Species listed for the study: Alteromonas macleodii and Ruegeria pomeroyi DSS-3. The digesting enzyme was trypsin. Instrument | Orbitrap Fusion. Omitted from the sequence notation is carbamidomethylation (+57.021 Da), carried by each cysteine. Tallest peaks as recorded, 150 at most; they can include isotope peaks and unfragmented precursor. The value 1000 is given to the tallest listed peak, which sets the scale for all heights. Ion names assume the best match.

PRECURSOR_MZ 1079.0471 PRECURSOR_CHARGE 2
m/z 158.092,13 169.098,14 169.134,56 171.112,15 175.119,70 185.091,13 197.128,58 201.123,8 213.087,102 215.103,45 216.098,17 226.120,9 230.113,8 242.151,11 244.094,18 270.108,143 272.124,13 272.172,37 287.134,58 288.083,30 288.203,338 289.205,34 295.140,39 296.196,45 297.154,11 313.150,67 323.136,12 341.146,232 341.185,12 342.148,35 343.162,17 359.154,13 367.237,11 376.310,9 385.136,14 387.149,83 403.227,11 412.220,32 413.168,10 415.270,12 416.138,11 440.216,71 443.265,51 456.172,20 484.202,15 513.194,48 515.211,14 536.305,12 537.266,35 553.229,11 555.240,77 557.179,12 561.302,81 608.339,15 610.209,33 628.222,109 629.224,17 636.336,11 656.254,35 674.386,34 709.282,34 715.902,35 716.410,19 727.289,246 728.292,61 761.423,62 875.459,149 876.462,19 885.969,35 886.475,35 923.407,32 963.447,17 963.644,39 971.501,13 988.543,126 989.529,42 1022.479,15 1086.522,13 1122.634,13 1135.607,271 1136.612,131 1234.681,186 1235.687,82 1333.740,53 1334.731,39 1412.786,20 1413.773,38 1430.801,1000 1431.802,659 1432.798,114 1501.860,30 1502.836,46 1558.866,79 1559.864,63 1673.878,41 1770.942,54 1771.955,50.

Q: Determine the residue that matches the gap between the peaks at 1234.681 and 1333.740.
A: The residue matching the gap of 99.059 is valine (V), residue mass 99.068.

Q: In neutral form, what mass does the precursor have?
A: 2156.080 Da, found by subtracting 1.00728 from the m/z and multiplying the difference by 2.

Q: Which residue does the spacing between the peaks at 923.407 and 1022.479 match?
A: For a gap of 99.072, the match is valine (V), with residue mass 99.068.

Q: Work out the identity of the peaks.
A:
* 1430.801 = y13
* 1431.802 = y13 13C
* 288.203 = y2
* 1135.607 = y10
* 727.289 = b8
* 341.146 = internal-PDGA
* 1234.681 = y11
* 875.459 = y8
* 270.108 = internal-GDP
* 1136.612 = y10 13C
* 988.543 = y9
* 1432.798 = y13 13C2
* 213.087 = internal-DP
* 387.149 = b4
* 1235.687 = y11 13C
* 561.302 = y5
* 1558.866 = y15
* 175.119 = y1
* 1559.864 = y15 13C
* 761.423 = y7
* 728.292 = b8 13C
* 197.128 = internal-PV
* 169.134 = internal-PV-28
* 1770.942 = y17
* 1333.740 = y12
* 443.265 = internal-PVVF
* 1771.955 = y17 13C
* 296.196 = internal-PVV
* 215.103 = b2
* 1673.878 = y16
* 1413.773 = y13-17
* 342.148 = internal-PDGA 13C
* 715.902 = y13(2+)
* 885.969 = y17(2+)
* 886.475 = y17(2+) 13C
* 537.266 = internal-PDGAPV
* 656.254 = b7
* 674.386 = y6
* 709.282 = b8-18
* 289.205 = y2 13C
* 923.407 = b10
* 288.083 = internal-DGD
* 1501.860 = y14
* 1412.786 = y13-18
* 716.410 = y13(2+) 13C
* 876.462 = y8 13C
* 244.094 = internal-DGA
* 1022.479 = b11
* 171.112 = internal-LG
* 484.202 = b5
* 385.136 = internal-DGDP
* 169.098 = internal-AP
* 971.501 = y9-17
* 272.124 = b3
* 185.091 = internal-DP-28
* 359.154 = a4
* 158.092 = y1-17
* 367.237 = internal-APVV
* 403.227 = y3
* 226.120 = internal-GAP
* 201.123 = internal-SL

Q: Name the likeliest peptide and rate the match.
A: VDGDPDGAPVVFINSLGTDLR
Probability correct: 0.99
Next best: none

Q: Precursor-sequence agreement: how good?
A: That is an error of +2.2 ppm, since the calculated m/z is 1079.0448.

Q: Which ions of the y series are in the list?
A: y1, y2, y3, y5, y6, y7, y8, y9, y10, y11, y12, y13, y14, y15, y16 and y17.

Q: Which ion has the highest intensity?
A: Identity of m/z 1430.801: y13 - the last 13 residues (PVVFINSLGTDLR), charge 1+.